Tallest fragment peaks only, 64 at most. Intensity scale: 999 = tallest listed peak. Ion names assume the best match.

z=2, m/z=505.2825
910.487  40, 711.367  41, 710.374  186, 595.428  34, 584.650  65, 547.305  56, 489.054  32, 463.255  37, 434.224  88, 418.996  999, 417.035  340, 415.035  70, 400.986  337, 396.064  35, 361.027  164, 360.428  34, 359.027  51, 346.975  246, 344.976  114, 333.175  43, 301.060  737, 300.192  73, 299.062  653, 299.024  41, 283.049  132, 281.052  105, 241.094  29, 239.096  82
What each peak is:
  333.175 y(3)
  434.224 y(4)
  547.305 y(5)
  710.374 y(6)
  910.487 y(7)
  300.192 b(2)
  463.255 b(3)
Interpretation: VK[+72.0211]YLTGEK
Est. probability: 40%
Also possible: something unlisted, 60%

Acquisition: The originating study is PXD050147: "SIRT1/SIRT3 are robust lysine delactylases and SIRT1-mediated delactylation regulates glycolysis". Sample source (organism): Homo sapiens. Experimental condition: strain: HepG2; material: cells; health: hepatoblastoma; genotype: wild type; extract: lysine lactylation peptide enrichment (pan anti-Kla). Protease used: trypsin. Spectra were acquired by HCD fragmentation; the instrument was Q Exactive HF.